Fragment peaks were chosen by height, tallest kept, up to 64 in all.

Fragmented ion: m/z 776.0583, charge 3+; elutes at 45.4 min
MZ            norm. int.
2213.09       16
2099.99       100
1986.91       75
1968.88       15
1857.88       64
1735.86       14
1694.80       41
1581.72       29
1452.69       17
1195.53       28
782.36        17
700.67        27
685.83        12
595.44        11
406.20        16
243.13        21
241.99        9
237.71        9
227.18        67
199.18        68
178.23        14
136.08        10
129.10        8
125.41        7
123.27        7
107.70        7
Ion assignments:
m/z 136.08: imm. Y
m/z 199.18: a2
m/z 227.18: b2
m/z 243.13: internal LE
m/z 406.20: internal LEY
m/z 700.67: y15(3+)
m/z 782.36: y11-18(2+)
m/z 1195.53: y8
m/z 1452.69: y10
m/z 1581.72: y11
m/z 1694.80: y12
m/z 1857.88: y13
m/z 1968.88: y14-18
m/z 1986.91: y14
m/z 2099.99: y15
m/z 2213.09: y16
Top candidate: LLLEYLEEKYEEH[Carbamidomethyl]LYER (doubtful); LLLEYLEEKYE[Carbamidomethyl]EHLYER (doubtful); LLLEYLEEKYEE[Carbamidomethyl]HLYER (doubtful); LLLEYLEEKYEEHLYE[Carbamidomethyl]R (doubtful)

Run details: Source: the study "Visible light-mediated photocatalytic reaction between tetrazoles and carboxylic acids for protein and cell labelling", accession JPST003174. Recorded for this sample: material: glutathione S-transferase protein. Proteins were subjected to digestion with trypsin. MS2 fragmentation method: HCD.